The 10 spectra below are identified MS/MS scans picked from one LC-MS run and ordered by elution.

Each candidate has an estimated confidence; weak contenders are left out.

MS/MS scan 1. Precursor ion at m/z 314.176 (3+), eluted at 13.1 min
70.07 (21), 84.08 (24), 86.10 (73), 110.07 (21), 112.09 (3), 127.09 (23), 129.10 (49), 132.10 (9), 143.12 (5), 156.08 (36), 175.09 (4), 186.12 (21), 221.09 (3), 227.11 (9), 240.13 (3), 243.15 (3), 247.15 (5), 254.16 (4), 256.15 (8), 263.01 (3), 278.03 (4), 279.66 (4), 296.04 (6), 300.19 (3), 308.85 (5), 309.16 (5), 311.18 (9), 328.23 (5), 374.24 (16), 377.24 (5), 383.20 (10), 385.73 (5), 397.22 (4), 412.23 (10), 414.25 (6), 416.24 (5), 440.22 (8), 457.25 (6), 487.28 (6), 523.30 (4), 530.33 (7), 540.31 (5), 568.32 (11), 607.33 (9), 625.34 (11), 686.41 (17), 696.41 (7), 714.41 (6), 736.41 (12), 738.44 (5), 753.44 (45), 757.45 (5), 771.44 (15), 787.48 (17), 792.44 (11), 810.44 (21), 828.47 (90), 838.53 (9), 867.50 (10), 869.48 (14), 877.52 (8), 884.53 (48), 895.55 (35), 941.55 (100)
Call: AMRKAGVAH
Certainty: 90%
Not ruled out: none found
Explained peaks:
70.07 21 ?
84.08 24 imm. K-NH3
86.10 73 ?
110.07 21 imm. H
112.09 3 imm. R-NH3
127.09 23 ?
129.10 49 ?
132.10 9 ?
143.12 5 ?
156.08 36 y1
175.09 4 a2
186.12 21 ?
221.09 3 ?
227.11 9 y2
240.13 3 ?
243.15 3 ?
247.15 5 ?
254.16 4 ?
256.15 8 ?
263.01 3 ?
278.03 4 ?
279.66 4 b5++
296.04 6 ?
300.19 3 ?
308.85 5 ?
309.16 5 ?
311.18 9 ?
328.23 5 ?
374.24 16 ?
377.24 5 ?
383.20 10 y4
385.73 5 ?
397.22 4 ?
412.23 10 ?
414.25 6 ?
416.24 5 ?
440.22 8 ?
457.25 6 ?
487.28 6 b4
523.30 4 ?
530.33 7 ?
540.31 5 b5-H2O
568.32 11 ?
607.33 9 ?
625.34 11 ?
686.41 17 ?
696.41 7 ?
714.41 6 b7
736.41 12 ?
738.44 5 y7
753.44 45 ?
757.45 5 ?
771.44 15 ?
787.48 17 ?
792.44 11 ?
810.44 21 ?
828.47 90 ?
838.53 9 ?
867.50 10 ?
869.48 14 y8
877.52 8 ?
884.53 48 ?
895.55 35 ?
941.55 100 ?

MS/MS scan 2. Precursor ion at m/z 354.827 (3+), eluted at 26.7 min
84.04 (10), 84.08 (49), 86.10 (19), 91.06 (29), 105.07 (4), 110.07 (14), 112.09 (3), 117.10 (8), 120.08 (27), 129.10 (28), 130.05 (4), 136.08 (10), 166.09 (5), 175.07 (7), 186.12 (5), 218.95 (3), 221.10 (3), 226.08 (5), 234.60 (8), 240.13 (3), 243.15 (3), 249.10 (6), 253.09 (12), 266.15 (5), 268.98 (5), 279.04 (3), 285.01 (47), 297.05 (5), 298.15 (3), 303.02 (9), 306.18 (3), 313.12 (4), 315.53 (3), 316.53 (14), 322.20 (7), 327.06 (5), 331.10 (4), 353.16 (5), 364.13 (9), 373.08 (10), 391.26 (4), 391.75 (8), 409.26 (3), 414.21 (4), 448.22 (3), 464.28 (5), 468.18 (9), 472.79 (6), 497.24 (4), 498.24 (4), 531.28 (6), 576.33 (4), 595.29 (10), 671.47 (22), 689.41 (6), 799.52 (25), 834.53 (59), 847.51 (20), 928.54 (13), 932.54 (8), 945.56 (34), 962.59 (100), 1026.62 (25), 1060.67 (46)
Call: SQHDPGKM[Oxidation]F
Certainty: 90%
Not ruled out: none found
Explained peaks:
84.04 10 imm. Q-NH3
84.08 49 imm. K-NH3
86.10 19 ?
91.06 29 ?
105.07 4 ?
110.07 14 imm. H
112.09 3 ?
117.10 8 ?
120.08 27 imm. F
129.10 28 ?
130.05 4 ?
136.08 10 ?
166.09 5 y1
175.07 7 ?
186.12 5 ?
218.95 3 ?
221.10 3 ?
226.08 5 b4-NH3++
234.60 8 b4++
240.13 3 ?
243.15 3 ?
249.10 6 ?
253.09 12 ?
266.15 5 y5-CH4SO++
268.98 5 ?
279.04 3 ?
285.01 47 ?
297.05 5 ?
298.15 3 y5++
303.02 9 ?
306.18 3 ?
313.12 4 y2
315.53 3 ?
316.53 14 ?
322.20 7 ?
327.06 5 ?
331.10 4 ?
353.16 5 b3
364.13 9 ?
373.08 10 ?
391.26 4 ?
391.75 8 ?
409.26 3 ?
414.21 4 ?
448.22 3 ?
464.28 5 ?
468.18 9 b4
472.79 6 ?
497.24 4 ?
498.24 4 y4
531.28 6 ?
576.33 4 ?
595.29 10 y5
671.47 22 ?
689.41 6 ?
799.52 25 ?
834.53 59 ?
847.51 20 ?
928.54 13 ?
932.54 8 ?
945.56 34 ?
962.59 100 ?
1026.62 25 ?
1060.67 46 ?

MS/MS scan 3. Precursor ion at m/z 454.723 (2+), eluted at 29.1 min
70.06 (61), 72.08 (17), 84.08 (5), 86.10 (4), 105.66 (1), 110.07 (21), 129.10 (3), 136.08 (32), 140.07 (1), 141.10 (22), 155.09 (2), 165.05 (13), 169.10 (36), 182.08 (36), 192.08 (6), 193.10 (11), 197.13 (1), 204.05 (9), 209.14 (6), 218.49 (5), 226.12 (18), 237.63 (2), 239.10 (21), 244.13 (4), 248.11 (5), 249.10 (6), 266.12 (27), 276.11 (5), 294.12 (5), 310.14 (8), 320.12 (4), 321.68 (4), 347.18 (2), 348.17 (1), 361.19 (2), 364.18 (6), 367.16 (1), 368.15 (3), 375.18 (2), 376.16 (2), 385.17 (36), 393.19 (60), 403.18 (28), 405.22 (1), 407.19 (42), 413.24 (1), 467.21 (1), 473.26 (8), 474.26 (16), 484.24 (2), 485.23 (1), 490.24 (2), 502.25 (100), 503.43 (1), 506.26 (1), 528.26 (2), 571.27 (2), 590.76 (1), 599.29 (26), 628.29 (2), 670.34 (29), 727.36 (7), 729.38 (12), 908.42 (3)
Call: HQHVPAGY
Certainty: 99%
Not ruled out: none found
Explained peaks:
70.06 61 imm. P
72.08 17 imm. V
84.08 5 ?
86.10 4 ?
105.66 1 ?
110.07 21 imm. H
129.10 3 ?
136.08 32 imm. Y
140.07 1 ?
141.10 22 internal PA-CO
155.09 2 ?
165.05 13 ?
169.10 36 internal PA
182.08 36 y1
192.08 6 ?
193.10 11 ?
197.13 1 internal VP
204.05 9 ?
209.14 6 ?
218.49 5 ?
226.12 18 internal PAG
237.63 2 ?
239.10 21 y2
244.13 4 ?
248.11 5 b2-H2O
249.10 6 b2-NH3
266.12 27 b2
276.11 5 ?
294.12 5 ?
310.14 8 y3
320.12 4 ?
321.68 4 ?
347.18 2 ?
348.17 1 ?
361.19 2 ?
364.18 6 b7++
367.16 1 ?
368.15 3 ?
375.18 2 ?
376.16 2 ?
385.17 36 b3-H2O
393.19 60 ?
403.18 28 b3
405.22 1 internal HVPA
407.19 42 y4
413.24 1 ?
467.21 1 ?
473.26 8 ?
474.26 16 a4
484.24 2 b4-H2O
485.23 1 b4-NH3
490.24 2 ?
502.25 100 b4
503.43 1 ?
506.26 1 y5
528.26 2 ?
571.27 2 ?
590.76 1 ?
599.29 26 ?
628.29 2 ?
670.34 29 b6
727.36 7 b7
729.38 12 ?
908.42 3 ?

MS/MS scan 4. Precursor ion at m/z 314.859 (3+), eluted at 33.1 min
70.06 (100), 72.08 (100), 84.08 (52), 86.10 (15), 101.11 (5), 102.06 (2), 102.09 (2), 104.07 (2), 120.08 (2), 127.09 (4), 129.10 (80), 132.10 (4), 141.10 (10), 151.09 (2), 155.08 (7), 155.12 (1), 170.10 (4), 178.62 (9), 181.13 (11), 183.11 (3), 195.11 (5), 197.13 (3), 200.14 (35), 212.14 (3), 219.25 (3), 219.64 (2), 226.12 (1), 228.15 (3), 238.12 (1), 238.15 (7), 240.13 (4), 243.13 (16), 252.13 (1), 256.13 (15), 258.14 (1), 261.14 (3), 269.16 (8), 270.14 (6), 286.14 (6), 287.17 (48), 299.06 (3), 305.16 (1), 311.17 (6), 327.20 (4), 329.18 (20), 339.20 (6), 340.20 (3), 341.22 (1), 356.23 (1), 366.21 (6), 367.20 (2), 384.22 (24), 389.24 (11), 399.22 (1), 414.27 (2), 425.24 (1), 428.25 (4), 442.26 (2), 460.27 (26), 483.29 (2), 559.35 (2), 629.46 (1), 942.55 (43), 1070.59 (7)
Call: KTGPVAKEL
Certainty: 99%
Not ruled out: none found
Explained peaks:
70.06 100 imm. P
72.08 100 imm. V
84.08 52 imm. K-NH3
86.10 15 imm. L/I
101.11 5 a1
102.06 2 imm. E
102.09 2 ?
104.07 2 ?
120.08 2 ?
127.09 4 internal GP-CO
129.10 80 ?
132.10 4 y1
141.10 10 ?
151.09 2 ?
155.08 7 internal GP
155.12 1 ?
170.10 4 ?
178.62 9 ?
181.13 11 ?
183.11 3 ?
195.11 5 ?
197.13 3 internal PV
200.14 35 internal AK
212.14 3 b2-H2O
219.25 3 ?
219.64 2 ?
226.12 1 ?
228.15 3 ?
238.12 1 internal TGP-H2O
238.15 7 ?
240.13 4 internal KE-H2O
243.13 16 y2-H2O
252.13 1 ?
256.13 15 internal TGP
258.14 1 internal KE
261.14 3 y2
269.16 8 b3-H2O
270.14 6 b3-NH3
286.14 6 ?
287.17 48 b3
299.06 3 ?
305.16 1 ?
311.17 6 internal AKE-H2O
327.20 4 ?
329.18 20 internal AKE
339.20 6 ?
340.20 3 ?
341.22 1 ?
356.23 1 a4
366.21 6 b4-H2O
367.20 2 b4-NH3
384.22 24 b4
389.24 11 y3
399.22 1 y8-NH3++
414.27 2 ?
425.24 1 ?
428.25 4 internal VAKE
442.26 2 y4-H2O
460.27 26 y4
483.29 2 b5
559.35 2 y5
629.46 1 ?
942.55 43 ?
1070.59 7 ?

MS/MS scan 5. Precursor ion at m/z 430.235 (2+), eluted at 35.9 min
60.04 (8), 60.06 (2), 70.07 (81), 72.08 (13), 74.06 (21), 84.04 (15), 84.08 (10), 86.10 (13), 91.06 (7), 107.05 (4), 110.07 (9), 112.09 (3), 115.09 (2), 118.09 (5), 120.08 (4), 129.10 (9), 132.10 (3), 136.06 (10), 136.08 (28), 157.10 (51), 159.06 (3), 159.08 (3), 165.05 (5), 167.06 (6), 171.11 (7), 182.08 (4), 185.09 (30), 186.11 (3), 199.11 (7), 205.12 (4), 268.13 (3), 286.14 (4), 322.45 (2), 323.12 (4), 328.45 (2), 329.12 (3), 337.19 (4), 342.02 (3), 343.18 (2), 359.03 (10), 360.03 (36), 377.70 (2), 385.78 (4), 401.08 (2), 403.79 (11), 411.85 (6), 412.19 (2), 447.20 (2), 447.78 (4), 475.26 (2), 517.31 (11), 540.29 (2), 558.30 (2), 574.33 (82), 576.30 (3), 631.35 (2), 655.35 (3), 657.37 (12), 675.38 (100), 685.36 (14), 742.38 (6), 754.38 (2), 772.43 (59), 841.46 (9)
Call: SPTGGRVSV
Certainty: 99%
Not ruled out: none found
Explained peaks:
60.04 8 a1
60.06 2 ?
70.07 81 imm. P
72.08 13 imm. V
74.06 21 imm. T
84.04 15 ?
84.08 10 ?
86.10 13 ?
91.06 7 ?
107.05 4 ?
110.07 9 ?
112.09 3 imm. R-NH3
115.09 2 ?
118.09 5 y1
120.08 4 ?
129.10 9 ?
132.10 3 ?
136.06 10 ?
136.08 28 ?
157.10 51 a2
159.06 3 ?
159.08 3 internal TG
165.05 5 ?
167.06 6 ?
171.11 7 internal PT-CO
182.08 4 ?
185.09 30 b2
186.11 3 ?
199.11 7 internal PT
205.12 4 y2
268.13 3 b3-H2O
286.14 4 b3
322.45 2 ?
323.12 4 ?
328.45 2 ?
329.12 3 ?
337.19 4 ?
342.02 3 ?
343.18 2 ?
359.03 10 ?
360.03 36 ?
377.70 2 ?
385.78 4 ?
401.08 2 ?
403.79 11 ?
411.85 6 ?
412.19 2 ?
447.20 2 ?
447.78 4 ?
475.26 2 ?
517.31 11 y5
540.29 2 ?
558.30 2 ?
574.33 82 y6
576.30 3 ?
631.35 2 ?
655.35 3 b7
657.37 12 y7-H2O
675.38 100 y7
685.36 14 ?
742.38 6 b8
754.38 2 ?
772.43 59 y8
841.46 9 ?

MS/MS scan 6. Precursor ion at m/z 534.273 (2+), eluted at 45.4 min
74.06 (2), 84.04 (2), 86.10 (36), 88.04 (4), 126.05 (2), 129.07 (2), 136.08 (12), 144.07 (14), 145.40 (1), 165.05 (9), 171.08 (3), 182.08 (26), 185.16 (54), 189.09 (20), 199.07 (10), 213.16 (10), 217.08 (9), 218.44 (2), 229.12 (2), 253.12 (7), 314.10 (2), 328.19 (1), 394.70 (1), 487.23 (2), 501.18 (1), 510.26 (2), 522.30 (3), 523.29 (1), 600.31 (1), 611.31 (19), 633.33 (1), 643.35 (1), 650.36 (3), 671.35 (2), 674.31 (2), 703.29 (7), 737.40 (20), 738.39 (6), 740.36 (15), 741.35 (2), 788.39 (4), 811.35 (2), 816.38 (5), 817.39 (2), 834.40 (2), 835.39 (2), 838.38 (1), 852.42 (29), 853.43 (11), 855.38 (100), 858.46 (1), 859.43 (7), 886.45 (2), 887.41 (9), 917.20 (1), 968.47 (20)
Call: VLDETRTAY
Certainty: 99%
Not ruled out: none found
Explained peaks:
74.06 2 imm. T
84.04 2 imm. E-H2O
86.10 36 imm. L/I
88.04 4 imm. D
126.05 2 ?
129.07 2 ?
136.08 12 imm. Y
144.07 14 ?
145.40 1 ?
165.05 9 ?
171.08 3 ?
182.08 26 y1
185.16 54 a2
189.09 20 ?
199.07 10 ?
213.16 10 b2
217.08 9 ?
218.44 2 ?
229.12 2 internal LD
253.12 7 y2
314.10 2 ?
328.19 1 b3
394.70 1 ?
487.23 2 ?
501.18 1 ?
510.26 2 y4
522.30 3 ?
523.29 1 ?
600.31 1 ?
611.31 19 y5
633.33 1 ?
643.35 1 ?
650.36 3 ?
671.35 2 ?
674.31 2 ?
703.29 7 ?
737.40 20 ?
738.39 6 ?
740.36 15 y6
741.35 2 ?
788.39 4 ?
811.35 2 ?
816.38 5 ?
817.39 2 ?
834.40 2 ?
835.39 2 ?
838.38 1 ?
852.42 29 ?
853.43 11 ?
855.38 100 y7
858.46 1 ?
859.43 7 ?
886.45 2 ?
887.41 9 ?
917.20 1 ?
968.47 20 y8
Probable second peptide in the scan: DTDSQRLAY/2 at m/z 534.75, with 217.08: b2, 522.30: y4, 650.36: y5, 737.40: y6, 816.38: b7, 852.42: y7, 887.41: b8

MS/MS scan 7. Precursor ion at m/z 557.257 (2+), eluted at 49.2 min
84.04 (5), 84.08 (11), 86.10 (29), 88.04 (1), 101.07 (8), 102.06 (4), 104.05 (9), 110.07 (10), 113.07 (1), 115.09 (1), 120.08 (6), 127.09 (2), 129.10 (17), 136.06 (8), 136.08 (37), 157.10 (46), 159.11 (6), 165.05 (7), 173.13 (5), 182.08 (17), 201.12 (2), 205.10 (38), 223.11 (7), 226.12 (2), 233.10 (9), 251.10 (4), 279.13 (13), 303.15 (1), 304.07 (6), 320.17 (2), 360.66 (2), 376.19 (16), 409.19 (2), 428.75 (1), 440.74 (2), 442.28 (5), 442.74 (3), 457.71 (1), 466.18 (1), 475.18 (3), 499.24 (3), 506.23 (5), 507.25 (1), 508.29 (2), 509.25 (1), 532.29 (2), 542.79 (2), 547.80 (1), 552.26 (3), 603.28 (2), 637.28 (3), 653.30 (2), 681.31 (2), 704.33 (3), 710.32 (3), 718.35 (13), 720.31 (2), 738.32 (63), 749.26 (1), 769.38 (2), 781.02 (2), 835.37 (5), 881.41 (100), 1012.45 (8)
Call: TMYREGPPY
Certainty: 99%
Not ruled out: none found
Explained peaks:
84.04 5 imm. E-H2O
84.08 11 ?
86.10 29 ?
88.04 1 ?
101.07 8 ?
102.06 4 imm. E
104.05 9 imm. M
110.07 10 ?
113.07 1 ?
115.09 1 ?
120.08 6 ?
127.09 2 ?
129.10 17 ?
136.06 8 ?
136.08 37 imm. Y
157.10 46 ?
159.11 6 ?
165.05 7 ?
173.13 5 ?
182.08 17 y1
201.12 2 ?
205.10 38 a2
223.11 7 ?
226.12 2 ?
233.10 9 b2
251.10 4 ?
279.13 13 y2
303.15 1 ?
304.07 6 ?
320.17 2 internal YR
360.66 2 b6-H2O++
376.19 16 y3
409.19 2 b7-H2O++
428.75 1 ?
440.74 2 ?
442.28 5 ?
442.74 3 ?
457.71 1 b8-H2O++
466.18 1 ?
475.18 3 ?
499.24 3 ?
506.23 5 internal YREG
507.25 1 ?
508.29 2 ?
509.25 1 ?
532.29 2 ?
542.79 2 ?
547.80 1 ?
552.26 3 b4
603.28 2 ?
637.28 3 ?
653.30 2 ?
681.31 2 ?
704.33 3 ?
710.32 3 ?
718.35 13 y6
720.31 2 b6-H2O
738.32 63 b6
749.26 1 ?
769.38 2 ?
781.02 2 ?
835.37 5 b7
881.41 100 y7
1012.45 8 y8

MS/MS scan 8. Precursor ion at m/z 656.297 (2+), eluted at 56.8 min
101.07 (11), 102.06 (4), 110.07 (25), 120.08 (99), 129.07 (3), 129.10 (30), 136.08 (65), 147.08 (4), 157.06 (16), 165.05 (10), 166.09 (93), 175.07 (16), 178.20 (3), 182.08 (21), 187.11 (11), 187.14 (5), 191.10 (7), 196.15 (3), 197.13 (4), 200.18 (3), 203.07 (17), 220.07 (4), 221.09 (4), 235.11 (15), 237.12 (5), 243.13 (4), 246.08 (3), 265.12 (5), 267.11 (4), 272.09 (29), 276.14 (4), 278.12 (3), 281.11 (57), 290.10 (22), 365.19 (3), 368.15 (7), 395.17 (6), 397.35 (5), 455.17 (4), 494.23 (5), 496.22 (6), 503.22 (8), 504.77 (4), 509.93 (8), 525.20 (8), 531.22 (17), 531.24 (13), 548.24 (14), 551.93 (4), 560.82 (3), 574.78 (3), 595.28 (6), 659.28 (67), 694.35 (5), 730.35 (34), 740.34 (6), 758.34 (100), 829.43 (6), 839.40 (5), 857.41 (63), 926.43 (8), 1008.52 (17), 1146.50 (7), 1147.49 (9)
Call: YTEHQVVSSDF
Certainty: 99%
Not ruled out: none found
Explained peaks:
101.07 11 imm. Q
102.06 4 imm. E
110.07 25 imm. H
120.08 99 imm. F
129.07 3 ?
129.10 30 ?
136.08 65 imm. Y
147.08 4 internal SS-CO
157.06 16 internal SS-H2O
165.05 10 ?
166.09 93 y1
175.07 16 internal SS
178.20 3 ?
182.08 21 ?
187.11 11 internal VS
187.14 5 ?
191.10 7 ?
196.15 3 ?
197.13 4 ?
200.18 3 ?
203.07 17 internal SD
220.07 4 ?
221.09 4 ?
235.11 15 ?
237.12 5 a2
243.13 4 ?
246.08 3 ?
265.12 5 b2
267.11 4 internal EH
272.09 29 internal SSD-H2O
276.14 4 ?
278.12 3 ?
281.11 57 y2
290.10 22 internal SSD
365.19 3 internal HQV
368.15 7 y3
395.17 6 internal EHQ
397.35 5 ?
455.17 4 y4
494.23 5 internal EHQV
496.22 6 ?
503.22 8 a4
504.77 4 ?
509.93 8 ?
525.20 8 ?
531.22 17 b4
531.24 13 ?
548.24 14 ?
551.93 4 ?
560.82 3 ?
574.78 3 ?
595.28 6 ?
659.28 67 b5
694.35 5 ?
730.35 34 a6
740.34 6 b6-H2O
758.34 100 b6
829.43 6 ?
839.40 5 b7-H2O
857.41 63 b7
926.43 8 b8-H2O
1008.52 17 ?
1146.50 7 b10
1147.49 9 ?

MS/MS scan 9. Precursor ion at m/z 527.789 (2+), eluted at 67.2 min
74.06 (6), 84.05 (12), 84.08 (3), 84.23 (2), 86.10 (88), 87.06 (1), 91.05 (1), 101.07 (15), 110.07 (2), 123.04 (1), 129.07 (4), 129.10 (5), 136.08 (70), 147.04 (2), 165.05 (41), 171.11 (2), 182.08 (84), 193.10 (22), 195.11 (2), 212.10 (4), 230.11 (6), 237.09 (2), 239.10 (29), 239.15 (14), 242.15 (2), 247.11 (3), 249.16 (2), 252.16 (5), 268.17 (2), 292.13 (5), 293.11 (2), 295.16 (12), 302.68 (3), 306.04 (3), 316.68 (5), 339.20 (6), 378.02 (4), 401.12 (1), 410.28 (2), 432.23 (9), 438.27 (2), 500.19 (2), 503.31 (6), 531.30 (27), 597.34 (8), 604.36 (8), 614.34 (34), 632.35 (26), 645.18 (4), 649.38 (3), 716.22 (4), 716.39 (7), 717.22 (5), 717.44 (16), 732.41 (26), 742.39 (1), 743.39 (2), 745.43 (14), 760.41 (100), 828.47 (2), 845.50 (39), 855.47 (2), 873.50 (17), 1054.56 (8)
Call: RQFVTQLY
Certainty: 95%
Not ruled out: none found
Explained peaks:
74.06 6 imm. T
84.05 12 imm. Q-NH3
84.08 3 ?
84.23 2 ?
86.10 88 imm. L/I
87.06 1 ?
91.05 1 ?
101.07 15 imm. Q
110.07 2 ?
123.04 1 ?
129.07 4 ?
129.10 5 ?
136.08 70 imm. Y
147.04 2 ?
165.05 41 ?
171.11 2 ?
182.08 84 y1
193.10 22 ?
195.11 2 ?
212.10 4 internal TQ-H2O
230.11 6 internal TQ
237.09 2 ?
239.10 29 ?
239.15 14 ?
242.15 2 internal QL
247.11 3 ?
249.16 2 ?
252.16 5 ?
268.17 2 ?
292.13 5 ?
293.11 2 ?
295.16 12 y2
302.68 3 ?
306.04 3 ?
316.68 5 b5++
339.20 6 ?
378.02 4 ?
401.12 1 ?
410.28 2 ?
432.23 9 b3
438.27 2 ?
500.19 2 ?
503.31 6 a4
531.30 27 b4
597.34 8 ?
604.36 8 a5
614.34 34 b5-H2O
632.35 26 b5
645.18 4 ?
649.38 3 ?
716.22 4 ?
716.39 7 ?
717.22 5 ?
717.44 16 ?
732.41 26 a6
742.39 1 ?
743.39 2 b6-NH3
745.43 14 ?
760.41 100 b6
828.47 2 ?
845.50 39 a7
855.47 2 ?
873.50 17 b7
1054.56 8 prec

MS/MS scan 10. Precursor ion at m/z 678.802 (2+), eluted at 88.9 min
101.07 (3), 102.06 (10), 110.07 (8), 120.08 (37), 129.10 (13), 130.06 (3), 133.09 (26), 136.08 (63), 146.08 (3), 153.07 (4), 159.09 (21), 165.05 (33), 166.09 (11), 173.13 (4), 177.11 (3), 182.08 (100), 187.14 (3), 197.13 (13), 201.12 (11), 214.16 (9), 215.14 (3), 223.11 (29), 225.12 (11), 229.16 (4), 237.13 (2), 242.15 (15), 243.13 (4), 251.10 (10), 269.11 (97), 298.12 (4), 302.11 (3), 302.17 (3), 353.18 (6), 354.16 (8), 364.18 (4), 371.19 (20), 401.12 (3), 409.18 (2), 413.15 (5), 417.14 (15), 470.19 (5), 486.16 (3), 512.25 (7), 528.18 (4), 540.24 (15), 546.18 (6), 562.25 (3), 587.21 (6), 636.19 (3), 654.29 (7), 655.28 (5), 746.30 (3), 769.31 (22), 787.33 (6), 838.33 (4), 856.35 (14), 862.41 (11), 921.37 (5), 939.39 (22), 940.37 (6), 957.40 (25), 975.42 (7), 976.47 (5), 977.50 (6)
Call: QLEWDDSTLSY
Certainty: 99%
Not ruled out: none found
Explained peaks:
101.07 3 a1
102.06 10 imm. E
110.07 8 ?
120.08 37 ?
129.10 13 ?
130.06 3 ?
133.09 26 ?
136.08 63 imm. Y
146.08 3 ?
153.07 4 ?
159.09 21 imm. W
165.05 33 ?
166.09 11 ?
173.13 4 internal LS-CO
177.11 3 ?
182.08 100 y1
187.14 3 internal TL-CO
197.13 13 internal TL-H2O
201.12 11 internal LS
214.16 9 a2
215.14 3 internal TL
223.11 29 ?
225.12 11 b2-NH3
229.16 4 ?
237.13 2 ?
242.15 15 b2
243.13 4 internal LE
251.10 10 y2-H2O
269.11 97 y2
298.12 4 ?
302.11 3 ?
302.17 3 internal STL
353.18 6 b3-H2O
354.16 8 b3-NH3
364.18 4 y3-H2O
371.19 20 b3
401.12 3 ?
409.18 2 ?
413.15 5 ?
417.14 15 internal WDD
470.19 5 ?
486.16 3 ?
512.25 7 ?
528.18 4 ?
540.24 15 b4-NH3
546.18 6 internal EWDD
562.25 3 ?
587.21 6 ?
636.19 3 ?
654.29 7 b5-H2O
655.28 5 ?
746.30 3 ?
769.31 22 b6-H2O
787.33 6 b6
838.33 4 ?
856.35 14 b7-H2O
862.41 11 ?
921.37 5 ?
939.39 22 ?
940.37 6 ?
957.40 25 b8-H2O
975.42 7 ?
976.47 5 ?
977.50 6 ?

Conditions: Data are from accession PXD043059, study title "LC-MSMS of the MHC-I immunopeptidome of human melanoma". Origin (species): Homo sapiens. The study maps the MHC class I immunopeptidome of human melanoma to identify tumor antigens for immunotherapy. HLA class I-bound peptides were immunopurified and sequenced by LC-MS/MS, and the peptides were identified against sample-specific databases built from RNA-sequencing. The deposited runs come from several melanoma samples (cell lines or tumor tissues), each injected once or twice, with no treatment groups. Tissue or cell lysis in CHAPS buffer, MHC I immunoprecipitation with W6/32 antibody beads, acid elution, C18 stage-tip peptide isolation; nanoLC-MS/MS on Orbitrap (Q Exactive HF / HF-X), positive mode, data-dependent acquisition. Recorded for this sample: extract: MHC class I immunoprecipitated peptides. Proteolytic digestion was not part of the sample preparation.